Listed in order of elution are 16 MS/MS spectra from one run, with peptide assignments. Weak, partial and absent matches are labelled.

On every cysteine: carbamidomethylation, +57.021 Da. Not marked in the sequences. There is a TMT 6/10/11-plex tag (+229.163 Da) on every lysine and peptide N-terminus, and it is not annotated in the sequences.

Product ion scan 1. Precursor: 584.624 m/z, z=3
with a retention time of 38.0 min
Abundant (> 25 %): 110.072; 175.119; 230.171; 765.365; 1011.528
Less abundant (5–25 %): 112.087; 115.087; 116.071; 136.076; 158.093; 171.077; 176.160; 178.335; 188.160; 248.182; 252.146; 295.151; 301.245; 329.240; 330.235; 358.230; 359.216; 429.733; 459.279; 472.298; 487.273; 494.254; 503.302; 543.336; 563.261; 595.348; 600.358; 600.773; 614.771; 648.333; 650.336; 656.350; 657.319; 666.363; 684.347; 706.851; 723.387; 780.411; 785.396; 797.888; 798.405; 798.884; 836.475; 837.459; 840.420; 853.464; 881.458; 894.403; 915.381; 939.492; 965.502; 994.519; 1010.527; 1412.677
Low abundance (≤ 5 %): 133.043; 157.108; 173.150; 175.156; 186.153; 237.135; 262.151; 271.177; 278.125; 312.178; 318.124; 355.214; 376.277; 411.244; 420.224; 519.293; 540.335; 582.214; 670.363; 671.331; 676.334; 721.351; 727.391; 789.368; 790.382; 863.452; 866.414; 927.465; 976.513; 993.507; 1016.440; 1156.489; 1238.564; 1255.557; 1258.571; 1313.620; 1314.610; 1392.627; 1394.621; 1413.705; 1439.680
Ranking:
#1 QEYDEAGPSIVHR plus a sodium ion in place of a proton (+21.982 Da), site not determined - 90%
Measured neutral mass: 1750.850 Da
Fragment ions: 110.072 = Imm-H | 112.087 = Imm-R-17 | 136.076 = Imm-Y | 157.108 = y_1-18 | 158.093 = y_1-17 | 175.119 = y_1 | 230.171 = cleaved tag | 295.151 = y_2-17 | 312.178 = y_2 | 330.235 = a_1 | 358.230 = b_1 | 411.244 = y_3 | 459.279 = a_2 | 487.273 = b_2 | 494.254 = y_9^2 | 650.336 = b_3 | 765.365 = b_4 | 789.368 = b_12^2 | 836.475 = y_8 | 1394.621 = y_12

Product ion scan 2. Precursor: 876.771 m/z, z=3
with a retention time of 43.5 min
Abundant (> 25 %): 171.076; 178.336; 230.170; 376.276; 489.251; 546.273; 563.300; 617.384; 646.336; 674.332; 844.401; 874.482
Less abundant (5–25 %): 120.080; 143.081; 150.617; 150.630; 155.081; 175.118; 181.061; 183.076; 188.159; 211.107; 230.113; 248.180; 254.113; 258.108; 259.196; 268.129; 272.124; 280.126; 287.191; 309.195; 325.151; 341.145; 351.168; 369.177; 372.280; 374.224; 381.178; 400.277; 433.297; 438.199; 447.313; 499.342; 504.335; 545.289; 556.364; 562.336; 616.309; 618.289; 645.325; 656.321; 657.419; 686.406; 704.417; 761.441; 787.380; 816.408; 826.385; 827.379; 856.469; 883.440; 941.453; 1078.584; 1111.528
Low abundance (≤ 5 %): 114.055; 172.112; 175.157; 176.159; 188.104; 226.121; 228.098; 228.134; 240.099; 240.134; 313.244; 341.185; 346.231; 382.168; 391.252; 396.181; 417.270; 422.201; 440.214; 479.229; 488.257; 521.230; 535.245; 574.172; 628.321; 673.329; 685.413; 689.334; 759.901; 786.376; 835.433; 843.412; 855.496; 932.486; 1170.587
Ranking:
#1 GSDGQP[Oxidation]GPP[Oxidation]GPP[Oxidation]GTAGFP[Oxidation]GSP[Oxidation]GAK - 70%
Measured neutral mass: 2627.291 Da
Fragment ions: 120.080 = Imm-F | 143.081 = internal P[Oxidation]G-28 | 155.081 = internal GP | 171.076 = internal P[Oxidation]G | 211.107 = internal PP[Oxidation] | 230.113 = internal GTA | 230.170 = cleaved tag | 240.099 = internal P[Oxidation]GS-18 | 254.113 = internal P[Oxidation]GT-18 | 258.108 = internal P[Oxidation]GS | 259.196 = a_1 | 268.129 = internal P[Oxidation]GP | 272.124 = internal P[Oxidation]GT | 287.191 = b_1 | 309.195 = y_4^2 | 325.151 = internal GPP[Oxidation]G | 346.231 = a_2 | 369.177 = internal PP[Oxidation]GT | 374.224 = b_2 | 376.276 = y_1 | 381.178 = internal P[Oxidation]GPP[Oxidation] | 438.199 = internal P[Oxidation]GPP[Oxidation]G | 440.214 = internal PP[Oxidation]GTA | 447.313 = y_2 | 489.251 = b_3 | 504.335 = y_3 | 546.273 = b_4 | 617.384 = y_4 | 646.336 = a_5 | 656.321 = b_5-18 | 674.332 = b_5 | 686.406 = y_5-18 | 704.417 = y_5 | 761.441 = y_6 | 787.380 = b_6 | 816.408 = a_7 | 826.385 = b_7-18 | 827.379 = b_7-17 | 844.401 = b_7 | 856.469 = y_7-18 | 874.482 = y_7 | 941.453 = b_8 | 1078.584 = y_9 | 1111.528 = b_10

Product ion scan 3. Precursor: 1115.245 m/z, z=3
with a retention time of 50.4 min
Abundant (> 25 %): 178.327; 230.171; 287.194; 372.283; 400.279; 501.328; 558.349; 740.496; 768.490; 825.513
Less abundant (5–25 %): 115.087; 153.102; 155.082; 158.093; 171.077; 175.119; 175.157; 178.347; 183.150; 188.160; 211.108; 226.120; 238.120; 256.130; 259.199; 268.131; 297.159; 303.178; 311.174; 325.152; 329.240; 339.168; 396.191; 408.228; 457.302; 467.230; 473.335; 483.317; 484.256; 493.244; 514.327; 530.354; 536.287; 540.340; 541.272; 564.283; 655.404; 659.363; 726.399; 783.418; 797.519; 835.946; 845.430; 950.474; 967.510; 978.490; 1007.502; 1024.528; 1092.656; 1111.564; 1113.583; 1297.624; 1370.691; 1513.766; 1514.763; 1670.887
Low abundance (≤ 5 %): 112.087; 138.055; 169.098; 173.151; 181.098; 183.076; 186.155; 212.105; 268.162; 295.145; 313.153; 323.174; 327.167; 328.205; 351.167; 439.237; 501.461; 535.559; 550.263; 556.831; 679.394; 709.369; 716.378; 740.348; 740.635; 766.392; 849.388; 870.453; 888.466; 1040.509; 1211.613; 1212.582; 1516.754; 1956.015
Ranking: no confident match
Measured neutral mass: 3342.713 Da

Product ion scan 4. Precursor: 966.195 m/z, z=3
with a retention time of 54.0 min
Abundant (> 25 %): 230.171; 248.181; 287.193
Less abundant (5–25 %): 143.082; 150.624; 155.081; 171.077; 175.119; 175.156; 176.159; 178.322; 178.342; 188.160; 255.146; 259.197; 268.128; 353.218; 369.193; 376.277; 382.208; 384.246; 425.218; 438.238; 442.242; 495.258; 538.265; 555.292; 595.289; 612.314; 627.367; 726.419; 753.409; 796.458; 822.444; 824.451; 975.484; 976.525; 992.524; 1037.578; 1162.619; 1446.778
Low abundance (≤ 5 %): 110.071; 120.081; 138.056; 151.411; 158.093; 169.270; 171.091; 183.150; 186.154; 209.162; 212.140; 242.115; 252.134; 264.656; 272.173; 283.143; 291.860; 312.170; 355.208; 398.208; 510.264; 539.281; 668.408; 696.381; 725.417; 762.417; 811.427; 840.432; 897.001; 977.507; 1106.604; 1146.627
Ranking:
#1 GPPGSAGAPGKDGLNGLP[Oxidation]GPIGP[Oxidation]P[Oxidation]GPR - 70%
Measured neutral mass: 2895.563 Da
Fragment ions: 158.093 = y_1-17 | 175.119 = y_1 | 230.171 = cleaved tag | 242.115 = internal PGS | 252.134 = internal PPG | 255.146 = y_2-17 | 259.197 = a_1 | 268.128 = internal P[Oxidation]GP | 272.173 = y_2 | 283.143 = internal GAPG | 287.193 = b_1 | 312.170 = y_3-17 | 384.246 = b_2 | 398.208 = internal NGLP[Oxidation] | 425.218 = y_4-17 | 438.238 = internal P[Oxidation]GPIG | 442.242 = y_4 | 538.265 = y_5-17 | 555.292 = y_5 | 595.289 = y_6-17 | 612.314 = y_6 | 627.367 = internal PGKD | 696.381 = b_6 | 725.417 = a_7 | 753.409 = b_7 | 796.458 = a_8 | 822.444 = y_8 | 824.451 = b_8 | 975.484 = y_10-17 | 992.524 = y_10 | 1162.619 = y_12 | 1446.778 = y_15

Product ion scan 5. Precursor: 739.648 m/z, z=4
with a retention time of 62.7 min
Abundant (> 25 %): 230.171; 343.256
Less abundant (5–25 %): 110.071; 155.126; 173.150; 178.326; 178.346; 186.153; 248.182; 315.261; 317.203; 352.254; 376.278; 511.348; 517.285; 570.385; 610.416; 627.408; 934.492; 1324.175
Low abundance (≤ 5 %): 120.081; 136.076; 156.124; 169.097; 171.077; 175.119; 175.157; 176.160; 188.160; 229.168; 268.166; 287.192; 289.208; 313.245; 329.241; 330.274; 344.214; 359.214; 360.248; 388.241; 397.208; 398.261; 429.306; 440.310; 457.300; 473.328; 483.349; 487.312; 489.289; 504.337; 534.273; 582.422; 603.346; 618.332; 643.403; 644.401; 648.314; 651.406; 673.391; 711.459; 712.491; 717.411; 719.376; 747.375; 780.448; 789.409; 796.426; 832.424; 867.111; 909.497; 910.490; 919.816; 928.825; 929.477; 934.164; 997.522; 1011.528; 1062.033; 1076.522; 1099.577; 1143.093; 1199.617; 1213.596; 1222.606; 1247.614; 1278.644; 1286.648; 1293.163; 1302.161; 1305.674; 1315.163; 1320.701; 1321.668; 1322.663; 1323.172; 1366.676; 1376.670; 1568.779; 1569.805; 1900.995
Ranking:
#1 SAETEKEMATMKEEFQK, carrying a sodium ion in place of a proton (+21.982 Da) at an undetermined site - 40%
Measured neutral mass: 2954.563 Da
Fragment ions: 120.081 = Imm-F | 230.171 = cleaved tag | 289.208 = a_1 | 317.203 = b_1 | 360.248 = a_2 | 376.278 = y_1 | 388.241 = b_2 | 487.312 = y_2-17 | 489.289 = a_3 | 504.337 = y_2 | 517.285 = b_3 | 618.332 = b_4 | 651.406 = y_3 | 719.376 = a_5 | 747.375 = b_5 | 780.448 = y_4 | 796.426 = y_9^2

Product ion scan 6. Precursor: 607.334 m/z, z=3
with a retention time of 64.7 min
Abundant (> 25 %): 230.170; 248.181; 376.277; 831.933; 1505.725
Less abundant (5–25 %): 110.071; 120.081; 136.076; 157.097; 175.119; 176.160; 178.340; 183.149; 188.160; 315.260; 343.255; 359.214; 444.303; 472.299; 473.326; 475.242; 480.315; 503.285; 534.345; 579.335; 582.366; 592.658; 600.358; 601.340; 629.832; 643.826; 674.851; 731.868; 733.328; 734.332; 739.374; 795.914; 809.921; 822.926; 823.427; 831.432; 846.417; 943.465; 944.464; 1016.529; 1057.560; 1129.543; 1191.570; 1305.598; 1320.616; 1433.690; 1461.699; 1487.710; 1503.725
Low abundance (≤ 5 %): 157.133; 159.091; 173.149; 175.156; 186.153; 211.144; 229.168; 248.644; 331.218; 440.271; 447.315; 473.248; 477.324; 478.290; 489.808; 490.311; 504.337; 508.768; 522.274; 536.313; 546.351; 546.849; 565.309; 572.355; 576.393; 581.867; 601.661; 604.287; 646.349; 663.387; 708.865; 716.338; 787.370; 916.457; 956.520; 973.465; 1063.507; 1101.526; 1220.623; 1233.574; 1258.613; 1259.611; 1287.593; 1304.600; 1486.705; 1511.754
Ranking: no confident match
Measured neutral mass: 1818.980 Da

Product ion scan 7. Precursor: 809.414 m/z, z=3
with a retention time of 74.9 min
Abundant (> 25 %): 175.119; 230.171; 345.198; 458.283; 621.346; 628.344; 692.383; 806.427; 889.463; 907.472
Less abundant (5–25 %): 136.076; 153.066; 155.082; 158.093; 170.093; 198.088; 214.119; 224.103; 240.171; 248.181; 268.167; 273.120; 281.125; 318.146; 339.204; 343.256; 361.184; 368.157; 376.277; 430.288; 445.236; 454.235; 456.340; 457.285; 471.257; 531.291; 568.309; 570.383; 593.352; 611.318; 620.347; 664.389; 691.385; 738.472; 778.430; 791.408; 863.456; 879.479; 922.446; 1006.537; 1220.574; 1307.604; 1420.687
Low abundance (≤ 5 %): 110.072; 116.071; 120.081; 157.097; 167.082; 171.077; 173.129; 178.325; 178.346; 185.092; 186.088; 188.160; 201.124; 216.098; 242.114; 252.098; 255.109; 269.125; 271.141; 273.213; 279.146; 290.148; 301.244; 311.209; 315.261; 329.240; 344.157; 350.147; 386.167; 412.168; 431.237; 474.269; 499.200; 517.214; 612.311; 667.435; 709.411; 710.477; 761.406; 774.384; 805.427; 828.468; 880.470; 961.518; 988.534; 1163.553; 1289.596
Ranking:
#1 DLYANTVLSGGT[Dehydrated]TMYPGIADR - 40%
#2 DLYANTVLSGGTT[Dehydrated]MYPGIADR - 40%
Measured neutral mass: 2425.220 Da
Fragment ions, assuming the first: 136.076 = Imm-Y | 155.082 = internal PG | 157.097 = internal T[Dehydrated]T-28 | 158.093 = y_1-17 | 167.082 = internal T[Dehydrated]T-18 | 173.129 = internal TV-28 | 175.119 = y_1 | 185.092 = internal T[Dehydrated]T | 186.088 = internal AN | 198.088 = internal GGT[Dehydrated] | 201.124 = internal TV | 216.098 = internal NT | 224.103 = internal GT[Dehydrated]T-18 | 230.171 = cleaved tag | 242.114 = internal GT[Dehydrated]T | 268.167 = internal PGI | 273.120 = y_2-17 | 290.148 = y_2 | 318.146 = internal YPG | 339.204 = internal PGIA | 344.157 = y_3-17 | 345.198 = b_1 | 361.184 = y_3 | 430.288 = a_2 | 458.283 = b_2 | 474.269 = y_4 | 531.291 = y_5 | 593.352 = a_3 | 611.318 = y_6-17 | 621.346 = b_3 | 628.344 = y_6 | 664.389 = a_4 | 692.383 = b_4 | 774.384 = y_7-17 | 778.430 = a_5 | 791.408 = y_7 | 806.427 = b_5 | 879.479 = a_6 | 889.463 = b_6-18 | 907.472 = b_6 | 922.446 = y_8 | 988.534 = b_7-18 | 1006.537 = b_7 | 1163.553 = y_11 | 1220.574 = y_12 | 1289.596 = y_13-18 | 1307.604 = y_13 | 1420.687 = y_14

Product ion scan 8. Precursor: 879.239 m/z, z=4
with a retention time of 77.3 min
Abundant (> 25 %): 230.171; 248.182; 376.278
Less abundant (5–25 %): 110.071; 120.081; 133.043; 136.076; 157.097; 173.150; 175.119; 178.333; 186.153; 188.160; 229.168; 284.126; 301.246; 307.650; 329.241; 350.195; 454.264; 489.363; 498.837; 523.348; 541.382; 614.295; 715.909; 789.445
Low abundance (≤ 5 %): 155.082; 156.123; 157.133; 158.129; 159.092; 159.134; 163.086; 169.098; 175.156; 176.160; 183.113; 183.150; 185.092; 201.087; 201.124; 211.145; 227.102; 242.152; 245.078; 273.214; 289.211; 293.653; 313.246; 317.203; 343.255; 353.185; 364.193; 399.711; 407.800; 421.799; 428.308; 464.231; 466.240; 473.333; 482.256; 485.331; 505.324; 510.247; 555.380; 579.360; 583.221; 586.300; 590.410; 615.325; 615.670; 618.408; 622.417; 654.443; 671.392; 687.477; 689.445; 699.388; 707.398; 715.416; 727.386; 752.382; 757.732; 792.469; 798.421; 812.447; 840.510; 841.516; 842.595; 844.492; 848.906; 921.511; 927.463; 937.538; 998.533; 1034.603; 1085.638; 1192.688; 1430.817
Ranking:
#1 RKLEGDASDFHEQIADLQAQIAELK with an M+1 precursor - 55%
#2 RKLEGDASDFHEQIADLQ[Deamidated]AQIAELK - 10%
#3 RKLEGDASDFHEQIADLQAQ[Deamidated]IAELK - 10%
#4 RKLEGDASDFHEQ[Deamidated]IADLQAQIAELK - 10%
Measured neutral mass: 3512.927 Da (M+1 peak)
Fragment ions, assuming the first: 110.071 = Imm-H | 120.081 = Imm-F | 230.171 = cleaved tag | 376.278 = y_1 | 489.363 = y_2 | 579.360 = b_6^2 | 618.408 = y_3 | 689.445 = y_4 | 707.398 = b_9-17^2 | 715.909 = b_9^2 | 757.732 = b_16^3 | 789.445 = b_10^2 | 1430.817 = b_9

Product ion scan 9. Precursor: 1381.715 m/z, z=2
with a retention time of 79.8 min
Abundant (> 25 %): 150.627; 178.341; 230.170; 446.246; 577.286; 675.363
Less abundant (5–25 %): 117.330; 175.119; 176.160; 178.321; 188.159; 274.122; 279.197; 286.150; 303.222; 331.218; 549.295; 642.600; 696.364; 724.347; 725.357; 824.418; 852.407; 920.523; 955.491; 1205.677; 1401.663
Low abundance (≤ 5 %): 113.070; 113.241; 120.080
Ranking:
#1 TDMFQTVDLFEGKDMAAVQR with an M+2 precursor - 90%
PTMs: only the fixed ones
Measured neutral mass: 2761.415 Da (M+2 peak)
Fragment ions: 120.080 = Imm-F | 175.119 = y_1 | 230.170 = cleaved tag | 274.122 = internal MAA | 286.150 = y_2-17 | 303.222 = a_1 | 331.218 = b_1 | 446.246 = b_2 | 549.295 = a_3 | 577.286 = b_3 | 675.363 = y_6 | 724.347 = b_4 | 824.418 = a_5 | 852.407 = b_5

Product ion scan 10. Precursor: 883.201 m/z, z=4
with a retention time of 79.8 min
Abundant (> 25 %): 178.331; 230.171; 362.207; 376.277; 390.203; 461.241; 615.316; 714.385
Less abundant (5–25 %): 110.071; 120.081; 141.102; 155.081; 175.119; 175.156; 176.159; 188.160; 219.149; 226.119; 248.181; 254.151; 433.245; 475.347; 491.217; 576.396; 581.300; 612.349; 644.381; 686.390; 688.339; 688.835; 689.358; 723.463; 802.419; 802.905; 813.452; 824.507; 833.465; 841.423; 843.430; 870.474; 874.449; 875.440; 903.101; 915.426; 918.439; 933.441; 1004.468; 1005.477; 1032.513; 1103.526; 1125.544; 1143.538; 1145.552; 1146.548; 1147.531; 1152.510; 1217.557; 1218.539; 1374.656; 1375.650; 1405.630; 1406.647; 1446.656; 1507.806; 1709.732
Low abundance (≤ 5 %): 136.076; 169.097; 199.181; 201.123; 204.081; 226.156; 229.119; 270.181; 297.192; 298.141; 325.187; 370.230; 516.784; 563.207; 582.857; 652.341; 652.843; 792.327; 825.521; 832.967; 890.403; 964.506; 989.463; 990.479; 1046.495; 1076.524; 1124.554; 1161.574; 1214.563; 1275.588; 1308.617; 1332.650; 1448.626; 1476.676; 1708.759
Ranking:
#1 CAPGVVGPAEADIDFDIIRNDNDTFTVK with a sodium ion in place of a proton (+21.982 Da); the site is not settled - 90%
Measured neutral mass: 3528.775 Da
Fragment ions: 120.081 = Imm-F | 226.119 = internal APG | 230.171 = cleaved tag | 254.151 = internal PGV | 325.187 = internal APGV | 362.207 = a_1 | 376.277 = y_1 | 390.203 = b_1 | 433.245 = a_2 | 461.241 = b_2 | 475.347 = y_2 | 491.217 = internal DIDF | 576.396 = y_3 | 615.316 = b_4 | 686.390 = a_5 | 714.385 = b_5 | 723.463 = y_4 | 813.452 = b_6 | 824.507 = y_5 | 832.967 = y_12^2 | 833.465 = y_12^2 M+1 | 870.474 = b_7 | 1375.650 = b_12

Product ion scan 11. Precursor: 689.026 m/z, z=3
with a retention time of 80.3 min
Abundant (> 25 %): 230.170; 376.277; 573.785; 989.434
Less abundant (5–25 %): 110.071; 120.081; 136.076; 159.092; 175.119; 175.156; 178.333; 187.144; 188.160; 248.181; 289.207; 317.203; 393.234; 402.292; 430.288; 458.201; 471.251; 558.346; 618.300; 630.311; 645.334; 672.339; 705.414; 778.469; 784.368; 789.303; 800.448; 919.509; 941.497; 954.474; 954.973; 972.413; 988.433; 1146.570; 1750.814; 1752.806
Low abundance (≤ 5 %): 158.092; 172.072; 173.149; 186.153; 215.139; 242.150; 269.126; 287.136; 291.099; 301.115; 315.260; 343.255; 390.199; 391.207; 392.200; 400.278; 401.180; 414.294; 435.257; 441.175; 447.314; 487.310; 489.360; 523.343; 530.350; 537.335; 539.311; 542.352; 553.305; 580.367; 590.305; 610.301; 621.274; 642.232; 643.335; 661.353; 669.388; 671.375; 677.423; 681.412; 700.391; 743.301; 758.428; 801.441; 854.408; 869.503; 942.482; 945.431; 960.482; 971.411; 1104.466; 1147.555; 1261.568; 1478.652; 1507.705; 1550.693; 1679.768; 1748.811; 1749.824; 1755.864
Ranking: unassigned
Measured neutral mass: 2064.056 Da

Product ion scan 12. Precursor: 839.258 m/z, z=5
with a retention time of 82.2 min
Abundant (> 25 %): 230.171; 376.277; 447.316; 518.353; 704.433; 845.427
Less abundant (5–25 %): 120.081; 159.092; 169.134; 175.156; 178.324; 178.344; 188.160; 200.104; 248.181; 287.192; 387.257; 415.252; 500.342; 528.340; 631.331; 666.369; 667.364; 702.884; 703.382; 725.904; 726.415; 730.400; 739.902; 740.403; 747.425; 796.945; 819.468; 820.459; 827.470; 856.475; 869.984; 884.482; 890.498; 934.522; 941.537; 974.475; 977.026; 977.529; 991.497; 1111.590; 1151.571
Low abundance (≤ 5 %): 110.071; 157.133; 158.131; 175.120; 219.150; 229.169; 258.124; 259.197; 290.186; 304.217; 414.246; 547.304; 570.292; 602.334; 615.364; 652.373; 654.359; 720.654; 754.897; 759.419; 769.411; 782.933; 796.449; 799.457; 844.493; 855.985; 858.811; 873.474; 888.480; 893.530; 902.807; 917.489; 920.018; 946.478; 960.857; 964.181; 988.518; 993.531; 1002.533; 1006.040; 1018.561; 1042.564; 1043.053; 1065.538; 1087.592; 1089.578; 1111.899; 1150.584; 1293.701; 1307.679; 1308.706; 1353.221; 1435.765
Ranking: unidentified
Measured neutral mass: 4191.254 Da

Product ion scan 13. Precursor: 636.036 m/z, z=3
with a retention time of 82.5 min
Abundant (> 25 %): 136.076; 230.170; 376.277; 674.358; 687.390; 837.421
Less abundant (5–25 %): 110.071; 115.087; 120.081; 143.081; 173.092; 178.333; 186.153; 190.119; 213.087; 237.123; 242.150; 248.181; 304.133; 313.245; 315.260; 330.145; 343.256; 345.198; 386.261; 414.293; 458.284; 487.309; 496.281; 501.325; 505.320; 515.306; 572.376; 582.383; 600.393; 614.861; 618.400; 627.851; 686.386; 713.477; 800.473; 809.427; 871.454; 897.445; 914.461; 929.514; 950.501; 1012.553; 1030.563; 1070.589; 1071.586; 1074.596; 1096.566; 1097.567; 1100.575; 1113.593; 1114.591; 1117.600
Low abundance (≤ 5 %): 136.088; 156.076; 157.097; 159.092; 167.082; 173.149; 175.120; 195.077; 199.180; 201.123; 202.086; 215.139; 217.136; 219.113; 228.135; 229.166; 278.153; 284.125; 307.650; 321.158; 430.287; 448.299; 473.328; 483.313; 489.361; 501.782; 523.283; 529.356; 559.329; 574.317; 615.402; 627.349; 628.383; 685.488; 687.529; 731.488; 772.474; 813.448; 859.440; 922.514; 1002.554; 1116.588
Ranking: no confident match
Measured neutral mass: 1905.086 Da

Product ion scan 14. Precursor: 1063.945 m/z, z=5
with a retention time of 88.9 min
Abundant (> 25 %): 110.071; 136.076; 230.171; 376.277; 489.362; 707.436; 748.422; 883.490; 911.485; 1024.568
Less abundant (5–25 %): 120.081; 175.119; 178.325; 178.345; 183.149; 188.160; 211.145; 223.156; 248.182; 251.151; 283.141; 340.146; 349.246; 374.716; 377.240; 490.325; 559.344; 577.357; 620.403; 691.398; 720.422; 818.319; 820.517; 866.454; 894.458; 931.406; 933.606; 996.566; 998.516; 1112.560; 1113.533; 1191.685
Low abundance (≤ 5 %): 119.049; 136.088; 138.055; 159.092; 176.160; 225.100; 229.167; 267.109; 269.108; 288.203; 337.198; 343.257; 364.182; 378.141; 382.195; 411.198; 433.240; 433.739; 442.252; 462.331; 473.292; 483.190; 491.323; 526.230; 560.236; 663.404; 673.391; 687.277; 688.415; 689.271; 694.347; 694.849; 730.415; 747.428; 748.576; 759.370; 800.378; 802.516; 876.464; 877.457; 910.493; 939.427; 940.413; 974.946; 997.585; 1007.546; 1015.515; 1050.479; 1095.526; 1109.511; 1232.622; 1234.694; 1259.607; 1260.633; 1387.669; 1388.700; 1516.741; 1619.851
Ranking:
#1 FLSNGYIPIPGQQDKDNFQETMEAMHIMGFSHEEILSMLK with an M+2 precursor - 85%
PTMs: only the fixed ones
Measured neutral mass: 5314.689 Da (M+2 peak)
Fragment ions: 110.071 = Imm-H | 120.081 = Imm-F | 136.076 = Imm-Y | 183.149 = internal IP-28 | 211.145 = internal IP | 223.156 = internal HI-28 | 225.100 = internal SH | 230.171 = cleaved tag | 251.151 = internal HI | 267.109 = internal HE | 269.108 = internal MH | 283.141 = internal PGQ | 340.146 = internal AMH | 349.246 = a_1 | 376.277 = y_1 | 377.240 = b_1 | 382.195 = internal MHI | 411.198 = internal PGQQ | 462.331 = a_2 | 473.292 = internal DK | 489.362 = y_2 | 490.325 = b_2 | 526.230 = internal PGQQD | 559.344 = b_3-18 | 577.357 = b_3 | 620.403 = y_3 | 663.404 = a_4 | 673.391 = b_4-18 | 691.398 = b_4 | 707.436 = y_4 | 720.422 = a_5 | 730.415 = b_5-18 | 748.422 = b_5 | 802.516 = y_5-18 | 820.517 = y_5 | 883.490 = a_6 | 894.458 = b_6-17 | 911.485 = b_6 | 933.606 = y_6 | 1007.546 = b_7-17 | 1024.568 = b_7 | 1191.685 = y_8 | 1234.694 = b_9

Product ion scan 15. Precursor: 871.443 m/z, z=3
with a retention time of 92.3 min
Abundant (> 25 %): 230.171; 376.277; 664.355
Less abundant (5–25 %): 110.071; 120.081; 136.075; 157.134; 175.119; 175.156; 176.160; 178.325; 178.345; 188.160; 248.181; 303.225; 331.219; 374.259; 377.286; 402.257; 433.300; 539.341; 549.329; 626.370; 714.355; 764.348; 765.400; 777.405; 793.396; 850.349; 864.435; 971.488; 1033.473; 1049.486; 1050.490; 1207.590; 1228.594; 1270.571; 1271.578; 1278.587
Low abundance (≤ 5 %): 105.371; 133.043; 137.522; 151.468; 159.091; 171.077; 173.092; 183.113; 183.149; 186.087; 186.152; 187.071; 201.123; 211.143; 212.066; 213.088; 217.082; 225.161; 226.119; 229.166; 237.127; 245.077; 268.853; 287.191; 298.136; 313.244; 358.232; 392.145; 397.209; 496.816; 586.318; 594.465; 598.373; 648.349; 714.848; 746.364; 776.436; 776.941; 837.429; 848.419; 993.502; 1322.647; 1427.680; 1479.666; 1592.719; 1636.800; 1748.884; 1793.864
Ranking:
#1 TAFDEAIAELDTLSEESYK, carrying a sodium ion in place of a proton (+21.982 Da) at an undetermined site - 90%
Measured neutral mass: 2611.307 Da
Fragment ions: 120.081 = Imm-F | 136.075 = Imm-Y | 230.171 = cleaved tag | 303.225 = a_1 | 331.219 = b_1 | 374.259 = a_2 | 376.277 = y_1 | 392.145 = internal FDE | 402.257 = b_2 | 539.341 = y_2 | 549.329 = b_3 | 626.370 = y_3 | 664.355 = b_4 | 765.400 = a_5 | 793.396 = b_5 | 864.435 = b_6 | 971.488 = y_6 | 1322.647 = y_9 | 1427.680 = b_11 | 1748.884 = y_13

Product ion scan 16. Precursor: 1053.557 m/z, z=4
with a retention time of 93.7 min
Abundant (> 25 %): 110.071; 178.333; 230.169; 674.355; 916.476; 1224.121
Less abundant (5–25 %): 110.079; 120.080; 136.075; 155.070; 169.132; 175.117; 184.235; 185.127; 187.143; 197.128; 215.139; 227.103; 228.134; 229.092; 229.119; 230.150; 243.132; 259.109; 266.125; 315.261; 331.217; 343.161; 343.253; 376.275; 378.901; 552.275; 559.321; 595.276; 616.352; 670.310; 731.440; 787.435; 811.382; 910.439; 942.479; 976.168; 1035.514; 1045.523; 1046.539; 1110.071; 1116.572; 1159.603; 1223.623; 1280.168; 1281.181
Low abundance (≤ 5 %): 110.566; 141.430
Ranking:
#1 TIDDLEETLASAKEEN[Deamidated]VEIHQTLDQTLLELNNL - 60%
#2 TIDDLEETLASAKEENVEIHQTLDQTLLELNNL with an M+1 precursor - 15%
Measured neutral mass: 4210.199 Da
Fragment ions, assuming the first: 110.071 = Imm-H | 228.134 = y_2-18 | 229.119 = y_2-17 | 230.169 = cleaved tag | 331.217 = b_1 | 343.161 = y_3-17 | 559.321 = b_3 | 616.352 = internal KEE | 674.355 = b_4 | 787.435 = b_5 | 916.476 = b_6 | 942.479 = b_21^3 | 976.168 = b_22^3 | 1045.523 = b_7 | 1110.071 = b_16^2 | 1159.603 = b_17^2 | 1224.121 = b_18^2

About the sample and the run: The sample under study is from Homo sapiens. The study screens proteins in lower extremity arteries from patients with type 2 diabetes and from non-diabetic controls to find therapeutic targets for diabetic vascular complications. Three diabetic and three control artery samples, obtained at amputation, were labelled with a 6-plex TMT and measured together in repeated injections. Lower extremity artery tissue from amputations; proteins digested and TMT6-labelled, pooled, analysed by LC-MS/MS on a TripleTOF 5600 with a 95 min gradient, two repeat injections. The sample: material: lower extremity artery. Proteins were subjected to digestion with trypsin. MS instrument: TripleTOF 5600 | fragmentation: HCD.